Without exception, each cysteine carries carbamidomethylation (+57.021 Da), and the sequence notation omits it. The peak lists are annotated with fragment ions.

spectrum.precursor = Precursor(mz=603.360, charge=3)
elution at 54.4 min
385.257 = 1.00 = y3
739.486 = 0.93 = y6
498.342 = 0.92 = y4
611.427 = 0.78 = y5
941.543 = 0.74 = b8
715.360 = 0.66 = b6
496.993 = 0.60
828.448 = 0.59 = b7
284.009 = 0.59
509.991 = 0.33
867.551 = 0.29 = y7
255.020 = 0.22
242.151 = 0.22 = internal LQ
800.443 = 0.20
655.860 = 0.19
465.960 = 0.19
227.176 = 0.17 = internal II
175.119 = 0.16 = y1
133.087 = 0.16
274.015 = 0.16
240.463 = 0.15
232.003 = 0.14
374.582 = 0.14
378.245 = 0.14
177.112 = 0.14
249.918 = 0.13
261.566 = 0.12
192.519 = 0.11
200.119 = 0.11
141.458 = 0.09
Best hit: KEENTIILQQLLPLR
P(correct): 0.99
Lower-ranked matches: none found
Modifications: none
Formula: C81H142N22O24
Monoisotopic mass: 1807.0567 Da
Explained intensity: 62%
Taxon: Homo sapiens
Observed mass: 1807.058 Da
Stretches of unproven order: K1-I6, P13-L14

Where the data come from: The sample was taken from Homo sapiens. The data were collected using HCD fragmentation.